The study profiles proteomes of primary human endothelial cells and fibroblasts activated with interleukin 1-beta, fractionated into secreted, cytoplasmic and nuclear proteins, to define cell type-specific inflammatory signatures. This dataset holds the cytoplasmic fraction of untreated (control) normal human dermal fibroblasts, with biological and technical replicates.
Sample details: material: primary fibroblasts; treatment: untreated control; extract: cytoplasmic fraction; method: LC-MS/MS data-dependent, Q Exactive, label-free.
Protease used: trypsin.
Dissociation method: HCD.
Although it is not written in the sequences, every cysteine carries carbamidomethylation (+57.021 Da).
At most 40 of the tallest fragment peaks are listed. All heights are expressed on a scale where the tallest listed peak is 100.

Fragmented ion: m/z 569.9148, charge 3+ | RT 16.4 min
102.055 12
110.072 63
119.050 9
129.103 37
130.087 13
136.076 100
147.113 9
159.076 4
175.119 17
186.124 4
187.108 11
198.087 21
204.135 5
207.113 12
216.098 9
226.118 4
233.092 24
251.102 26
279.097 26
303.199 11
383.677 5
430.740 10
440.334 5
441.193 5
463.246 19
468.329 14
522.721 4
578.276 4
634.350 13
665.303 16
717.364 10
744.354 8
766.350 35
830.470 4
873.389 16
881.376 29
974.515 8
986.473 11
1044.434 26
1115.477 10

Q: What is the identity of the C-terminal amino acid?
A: Arginine (R).

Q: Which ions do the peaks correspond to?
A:
- y1 +R, 175.119
- y3 +KC, 463.246
- y4 +D, 578.276
- y5 +S, 665.303
- y6 +T, 766.350
- y6++, 383.677
- y7 +D, 881.376
- y7++, 441.193
- y8 +Y, 1044.434
- y8++, 522.721
- y9 +A, 1115.477
- b2 +YD, 279.097
- a2, 251.102
- int. SA, 159.076
- int. GSA-H2O, 198.087
- int. GSA, 216.098
- immonium Y, 136.076

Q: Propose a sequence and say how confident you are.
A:
* YDVGSAAYDTSDKCR (confident)

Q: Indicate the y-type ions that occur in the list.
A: y1, y3, y4, y5, y6, y7, y8 and y9.